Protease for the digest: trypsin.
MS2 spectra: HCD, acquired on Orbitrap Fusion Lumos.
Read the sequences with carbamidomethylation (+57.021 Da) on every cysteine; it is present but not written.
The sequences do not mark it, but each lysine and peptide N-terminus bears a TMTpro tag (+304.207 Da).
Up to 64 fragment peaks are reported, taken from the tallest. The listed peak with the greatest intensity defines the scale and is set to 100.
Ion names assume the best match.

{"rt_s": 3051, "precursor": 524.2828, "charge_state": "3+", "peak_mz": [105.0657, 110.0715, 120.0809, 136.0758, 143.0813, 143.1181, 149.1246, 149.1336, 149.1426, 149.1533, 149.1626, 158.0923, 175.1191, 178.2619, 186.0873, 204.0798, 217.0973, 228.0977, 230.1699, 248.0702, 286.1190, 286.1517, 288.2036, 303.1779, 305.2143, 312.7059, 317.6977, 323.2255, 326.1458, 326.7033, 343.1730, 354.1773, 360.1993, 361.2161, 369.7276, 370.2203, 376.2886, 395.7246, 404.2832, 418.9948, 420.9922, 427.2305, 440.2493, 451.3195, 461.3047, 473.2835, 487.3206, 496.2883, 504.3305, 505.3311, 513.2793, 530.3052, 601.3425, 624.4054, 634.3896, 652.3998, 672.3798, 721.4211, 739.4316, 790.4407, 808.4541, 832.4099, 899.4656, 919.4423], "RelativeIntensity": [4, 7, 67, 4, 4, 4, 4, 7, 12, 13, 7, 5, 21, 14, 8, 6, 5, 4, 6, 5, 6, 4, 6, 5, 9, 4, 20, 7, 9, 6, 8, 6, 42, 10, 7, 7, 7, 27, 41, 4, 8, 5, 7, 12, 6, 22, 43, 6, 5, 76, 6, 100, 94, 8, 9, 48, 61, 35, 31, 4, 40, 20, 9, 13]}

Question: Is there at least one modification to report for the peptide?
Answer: No, nothing to report.

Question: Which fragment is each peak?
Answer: 175.1191 -> y1 +R, 303.1779 -> y2 +Q, 360.1993 -> y3 +G, 473.2835 -> y4 +L, 530.3052 -> y5 +G, 601.3425 -> y6 +A, 672.3798 -> y7 +A, 832.4099 -> y8 +C, 919.4423 -> y9 +S, 404.2832 -> b1 +V, 505.3311 -> b2 +T, 652.3998 -> b3 +F, 739.4316 -> b4 +S, 899.4656 -> b5 +C, 158.0923 -> y1-NH3, 286.1517 -> y2-NH3, 343.1730 -> y3-NH3, 513.2793 -> y5-NH3, 487.3206 -> b2-H2O, 634.3896 -> b3-H2O, 721.4211 -> b4-H2O, 376.2886 -> a1, 624.4054 -> a3, 143.0813 -> internal AA, 186.0873 -> internal GQ, 248.0702 -> internal SC, 120.0809 -> Imm-F, 305.2143 -> tag ion

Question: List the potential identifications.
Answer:
  VTFSCAAGLGQR (0.99)

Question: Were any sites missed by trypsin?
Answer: There are none.

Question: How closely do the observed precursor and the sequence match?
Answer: The deviation from the calculated m/z of 524.2825 is +0.5 ppm.

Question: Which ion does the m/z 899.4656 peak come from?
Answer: It is b5 at m/z 899.4656: the first 5 residues (VTFSC), charge 1+.